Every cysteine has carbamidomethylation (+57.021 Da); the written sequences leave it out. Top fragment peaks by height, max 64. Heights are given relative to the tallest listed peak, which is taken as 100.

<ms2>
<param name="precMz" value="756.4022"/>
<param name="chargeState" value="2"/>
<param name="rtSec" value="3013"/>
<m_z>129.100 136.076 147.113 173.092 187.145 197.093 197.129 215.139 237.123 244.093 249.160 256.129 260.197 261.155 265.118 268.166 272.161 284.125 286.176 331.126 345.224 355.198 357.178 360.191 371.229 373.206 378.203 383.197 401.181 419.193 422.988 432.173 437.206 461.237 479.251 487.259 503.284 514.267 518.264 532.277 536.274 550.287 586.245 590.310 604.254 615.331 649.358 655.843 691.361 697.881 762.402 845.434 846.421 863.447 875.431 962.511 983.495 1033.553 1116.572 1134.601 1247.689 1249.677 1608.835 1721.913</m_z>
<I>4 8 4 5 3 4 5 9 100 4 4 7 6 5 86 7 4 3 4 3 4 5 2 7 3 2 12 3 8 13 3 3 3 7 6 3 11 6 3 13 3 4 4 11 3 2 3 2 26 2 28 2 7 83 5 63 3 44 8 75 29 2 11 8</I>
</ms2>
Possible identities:
  TYITAVTATSNEIK (prob. 99%)
Mass error: +1.3 ppm | Matched intensity: 84% | Cleavages seen: 11 of 13 | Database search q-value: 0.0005 | From protein: Avidin (AVD, P02701) | Residues: 56-69 | Species: Gallus gallus | Specificity: one end was not made by the enzyme | Order not shown by the fragments: T1-Y2, N11-E12
What each peak is: 136.08 [imm(Y)] | 147.11 [y1] | 173.09 [int TA] | 187.15 [int IT-CO] | 197.13 [int IT-H2O] | 215.14 [int IT] | 237.12 [a2] | 244.09 [int NE] | 260.20 [y2] | 265.12 [b2] | 268.17 [int ITA-H2O] | 272.16 [int TAV] | 286.18 [int ITA] | 331.13 [int SNE] | 357.18 [int NEI] | 360.19 [b3-H2O] | 371.23 [y3-H2O] | 373.21 [int TAVT] | 378.20 [b3] | 432.17 [int TSNE] | 461.24 [b4-H2O] | 479.25 [b4] | 503.28 [y4] | 532.28 [b5-H2O] | 550.29 [b5] | 590.31 [y5] | 649.36 [b6] | 691.36 [y6] | 762.40 [y7] | 845.43 [y8-H2O] | 846.42 [y8-NH3] | 863.45 [y8] | 962.51 [y9] | 1033.55 [y10] | 1134.60 [y11] | 1247.69 [y12]

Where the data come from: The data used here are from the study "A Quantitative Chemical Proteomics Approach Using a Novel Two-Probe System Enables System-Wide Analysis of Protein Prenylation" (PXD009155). The study's record names Homo sapiens and Mus musculus. Digest: trypsin. Mass spectrometer: Q Exactive.